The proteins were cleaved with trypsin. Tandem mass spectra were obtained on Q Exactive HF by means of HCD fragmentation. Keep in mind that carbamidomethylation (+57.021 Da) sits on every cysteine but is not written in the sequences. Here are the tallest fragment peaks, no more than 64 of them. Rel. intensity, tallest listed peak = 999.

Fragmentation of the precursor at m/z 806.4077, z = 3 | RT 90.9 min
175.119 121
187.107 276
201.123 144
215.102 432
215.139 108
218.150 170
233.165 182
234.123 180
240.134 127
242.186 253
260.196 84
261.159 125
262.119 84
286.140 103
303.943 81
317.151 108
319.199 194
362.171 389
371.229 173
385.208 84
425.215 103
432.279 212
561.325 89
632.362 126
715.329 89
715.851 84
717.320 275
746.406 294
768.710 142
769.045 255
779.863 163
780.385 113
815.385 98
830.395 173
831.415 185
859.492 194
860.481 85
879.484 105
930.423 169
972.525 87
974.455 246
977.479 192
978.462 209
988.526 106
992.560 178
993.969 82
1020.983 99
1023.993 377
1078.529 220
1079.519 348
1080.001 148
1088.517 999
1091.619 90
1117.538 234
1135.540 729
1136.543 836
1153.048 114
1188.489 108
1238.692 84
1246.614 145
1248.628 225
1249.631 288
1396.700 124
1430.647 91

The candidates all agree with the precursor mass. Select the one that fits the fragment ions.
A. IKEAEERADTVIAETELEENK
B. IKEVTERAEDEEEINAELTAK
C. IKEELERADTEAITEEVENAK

IKEVTERAEDEEEINAELTAK, choice B. b and y ions that find a matching peak: 5 for A, 15 for B and 5 for C.

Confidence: confident
Peak annotations: 218.150 = y2 +AK; 319.199 = y3 +T; 432.279 = y4 +L; 561.325 = y5 +E; 632.362 = y6 +A; 746.406 = y7 +N; 859.492 = y8 +I; 988.526 = y9 +E; 1246.614 = y11 +EE; 974.455 = y17++; 1023.993 = y18++ +V; 1088.517 = y19++ +E; 768.710 = y20+++ +K; 242.186 = b2 +IK; 371.229 = b3 +E; 779.863 = b13++; 201.123 = y2-NH3; 1079.519 = y19-H2O++; 1080.001 = y19-NH3++; 769.045 = y20+++ iso1
Probable second peptide in the scan: DVFLGTFLYEYSR, charge 2, m/z 805.40; its peaks: 175.119 = y1; 215.102 = b2; 362.171 = b3; 425.215 = y3; 717.320 = y5; 1135.540 = y9; 1248.628 = y10